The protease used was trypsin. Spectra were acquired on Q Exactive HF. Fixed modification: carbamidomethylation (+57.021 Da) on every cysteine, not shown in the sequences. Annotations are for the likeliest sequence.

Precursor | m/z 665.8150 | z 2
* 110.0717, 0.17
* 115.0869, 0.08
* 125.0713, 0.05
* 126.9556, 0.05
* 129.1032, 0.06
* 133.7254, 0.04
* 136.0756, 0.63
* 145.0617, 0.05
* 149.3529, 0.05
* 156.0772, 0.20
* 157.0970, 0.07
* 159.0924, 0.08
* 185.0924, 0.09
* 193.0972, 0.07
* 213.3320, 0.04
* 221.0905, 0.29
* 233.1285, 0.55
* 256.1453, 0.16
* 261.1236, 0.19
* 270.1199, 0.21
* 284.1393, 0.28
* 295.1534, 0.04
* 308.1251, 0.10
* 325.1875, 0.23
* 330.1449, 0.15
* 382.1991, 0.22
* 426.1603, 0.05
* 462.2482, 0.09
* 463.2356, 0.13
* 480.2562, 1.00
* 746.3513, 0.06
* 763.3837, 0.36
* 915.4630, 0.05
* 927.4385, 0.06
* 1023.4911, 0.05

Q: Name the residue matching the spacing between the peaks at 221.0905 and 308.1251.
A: They sit 87.0346 apart, and that matches serine (S) (residue mass 87.0320).

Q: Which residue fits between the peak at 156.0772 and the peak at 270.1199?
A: The separation is 114.0427, consistent with asparagine (N) at residue mass 114.0429.

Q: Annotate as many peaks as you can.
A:
m/z 110.0717: imm H
m/z 136.0756: imm Y
m/z 145.0617: internal-GS
m/z 156.0772: y1+
m/z 157.0970: internal-SP-CO
m/z 159.0924: imm W
m/z 185.0924: internal-SP
m/z 193.0972: a2+
m/z 221.0905: b2+
m/z 233.1285: internal-PY-CO
m/z 256.1453: internal-PW-CO
m/z 261.1236: internal-PY
m/z 270.1199: y2+
m/z 284.1393: internal-PW
m/z 308.1251: b3+
m/z 325.1875: internal-PLN
m/z 382.1991: y6++
m/z 462.2482: y4-H2O+
m/z 463.2356: y4-NH3+
m/z 480.2562: y4+
m/z 746.3513: y6-NH3+
m/z 763.3837: y6+
m/z 1023.4911: y8+

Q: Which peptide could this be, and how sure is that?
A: YGSPYPWPLNH (99%)

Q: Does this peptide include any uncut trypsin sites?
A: No site was missed.